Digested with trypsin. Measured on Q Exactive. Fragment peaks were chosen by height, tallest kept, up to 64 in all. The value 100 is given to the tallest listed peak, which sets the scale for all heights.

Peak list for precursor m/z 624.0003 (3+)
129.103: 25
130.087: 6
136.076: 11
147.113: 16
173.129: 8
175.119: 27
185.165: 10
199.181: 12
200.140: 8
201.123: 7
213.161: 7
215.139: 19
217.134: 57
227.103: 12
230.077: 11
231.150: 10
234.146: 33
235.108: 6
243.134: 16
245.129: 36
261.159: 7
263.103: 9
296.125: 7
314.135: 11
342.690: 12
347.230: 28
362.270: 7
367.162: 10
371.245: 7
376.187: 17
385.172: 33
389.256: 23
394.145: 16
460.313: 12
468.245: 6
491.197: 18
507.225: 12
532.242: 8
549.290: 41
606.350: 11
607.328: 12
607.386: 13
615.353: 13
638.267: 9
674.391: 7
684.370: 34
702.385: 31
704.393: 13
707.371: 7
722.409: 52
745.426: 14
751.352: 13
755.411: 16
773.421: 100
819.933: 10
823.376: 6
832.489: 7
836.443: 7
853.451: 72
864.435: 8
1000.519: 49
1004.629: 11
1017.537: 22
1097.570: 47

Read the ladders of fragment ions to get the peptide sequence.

The precursor sits at m/z 624.0003 with charge 3+, so the neutral mass is 1868.979 Da.

Take water plus a proton (19.018) as the start and read the y series from the C-terminus:
y1 147.113: +128.095 = K
y2 234.146: +87.033 = S
y3 347.230: +113.084 = L/I
y4 460.313: +113.083 = L/I
y5 607.386: +147.073 = F
y6 722.409: +115.023 = D
y7 853.451: +131.042 = M
y8 1000.519: +147.068 = F
y9 1097.570: +97.051 = P
From the end of the y ladder to the whole peptide (MH+): 772.42 = a gap, left open

b series, reading in from the N-terminus, initial value a proton (1.007):
b? 389.256: +388.249 = a gap, left open
b? 615.353: +226.097 = maybe E + P; order not shown
b? 702.385: +87.032 = S
b? 773.421: +71.036 = A
b? 1017.537: +244.116 = maybe F + P, or L/I + M; order not shown

Putting the steps together: <gap 388.249><gap 226.097>SAPFMDFLLSK. This is not a full sequence. Leu and Ile weigh the same, so both are written L.

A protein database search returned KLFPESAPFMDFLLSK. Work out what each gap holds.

Gap 388.249 -> KLF (388.247)
Gap 226.097 -> PE (226.095)
Calculated mass 1868.975 Da; observed 1868.979 Da.

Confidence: 99%
What each peak is:
- 129.103: y1-H2O
- 130.087: y1-NH3
- 147.113: y1
- 173.129: internal-LS-CO
- 201.123: internal-LS
- 217.134: internal-FP-CO
- 227.103: internal-PE
- 234.146: y2
- 235.108: internal-DF-CO
- 245.129: internal-FP
- 261.159: internal-LF
- 263.103: internal-DF
- 296.125: internal-PES-H2O
- 314.135: internal-PES
- 342.690: b6-H2O++
- 347.230: y3
- 371.245: b3-H2O
- 376.187: internal-DFL
- 385.172: internal-PESA
- 389.256: b3
- 394.145: internal-FMD
- 460.313: y4
- 491.197: internal-PFMD
- 507.225: internal-MDFL
- 549.290: y9++
- 607.386: y5
- 615.353: b5
- 638.267: internal-PFMDF
- 674.391: a6
- 684.370: b6-H2O
- 702.385: b6
- 704.393: y6-H2O
- 722.409: y6
- 745.426: a7
- 751.352: internal-PFMDFL
- 755.411: b7-H2O
- 773.421: b7
- 853.451: y7
- 1000.519: y8
- 1017.537: b9
- 1097.570: y9